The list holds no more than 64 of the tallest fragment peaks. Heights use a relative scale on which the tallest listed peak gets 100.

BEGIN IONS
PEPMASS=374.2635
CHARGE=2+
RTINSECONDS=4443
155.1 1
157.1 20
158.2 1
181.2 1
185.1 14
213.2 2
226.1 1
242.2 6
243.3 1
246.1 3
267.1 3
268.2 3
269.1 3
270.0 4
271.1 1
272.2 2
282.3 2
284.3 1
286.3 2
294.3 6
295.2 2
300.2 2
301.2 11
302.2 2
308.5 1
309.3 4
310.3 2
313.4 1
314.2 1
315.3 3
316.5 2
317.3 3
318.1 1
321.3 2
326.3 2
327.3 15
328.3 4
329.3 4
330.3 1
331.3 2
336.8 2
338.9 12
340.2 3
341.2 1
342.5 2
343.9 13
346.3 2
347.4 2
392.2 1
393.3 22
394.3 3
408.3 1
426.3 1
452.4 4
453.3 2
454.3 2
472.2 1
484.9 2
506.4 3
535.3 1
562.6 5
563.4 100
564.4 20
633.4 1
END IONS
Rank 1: ALGLVIR[Label:13C(6)] (confidence 99%)
Monoisotopic mass: 746.5110 Da
Error: +1.9 ppm
Bond coverage: 5 of 6
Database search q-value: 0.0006
Protein match: Stalled ribosome sensor GCN1 (GCN1, Q92616)
Protein positions: 2286-2292
Protein's organism: Homo sapiens
Measured neutral mass: 746.512 Da
Residues the ladder does not order: I6-R7
Annotation: a2 = 157.1; b2 = 185.1; b3 = 242.2; y2 = 294.3; y6++ = 338.9; y3 = 393.3; y3 isotope = 394.3; b5 = 454.3; y4 = 506.4; y5 = 563.4; y5 isotope = 564.4

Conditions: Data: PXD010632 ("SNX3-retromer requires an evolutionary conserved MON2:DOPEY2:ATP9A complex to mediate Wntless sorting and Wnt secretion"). The origin of the sample is Homo sapiens. Recorded for this sample: strain: RPE-1; material: cell lysate; extract: GFP nanotrap immunoprecipitation; silac channels: GFP (light), GFP-SNX3 (medium), GFP-SNX12 (heavy). Peptides were generated by digestion with trypsin. Recorded with CID fragmentation (instrument: LTQ Orbitrap Velos). The fragment scans are low resolution (about ±0.5 m/z).